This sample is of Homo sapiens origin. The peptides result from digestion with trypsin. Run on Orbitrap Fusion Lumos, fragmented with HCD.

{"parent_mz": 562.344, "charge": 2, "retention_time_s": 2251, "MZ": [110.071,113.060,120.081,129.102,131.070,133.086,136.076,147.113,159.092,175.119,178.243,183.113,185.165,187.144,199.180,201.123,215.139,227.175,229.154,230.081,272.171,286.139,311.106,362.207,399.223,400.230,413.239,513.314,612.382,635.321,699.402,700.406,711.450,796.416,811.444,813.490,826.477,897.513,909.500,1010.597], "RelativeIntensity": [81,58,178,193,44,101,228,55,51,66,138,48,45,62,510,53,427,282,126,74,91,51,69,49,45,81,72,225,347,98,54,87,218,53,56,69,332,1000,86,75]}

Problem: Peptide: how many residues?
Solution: A total of 10 residues.

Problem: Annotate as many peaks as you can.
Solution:
- y1, 175.119
- y2, 272.171
- y3, 400.230
- y4, 513.314
- y5, 612.382
- y6, 711.450
- y7, 826.477
- y8, 897.513
- y9, 1010.597
- b2, 227.175
- b4, 413.239
- a2, 199.180
- internal-ADV, 286.139
- internal-LADV, 399.223

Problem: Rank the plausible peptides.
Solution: LLADVVLQPR
Confidence: 99%

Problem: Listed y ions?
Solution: y1, y2, y3, y4, y5, y6, y7, y8 and y9.

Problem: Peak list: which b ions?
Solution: b2 and b4.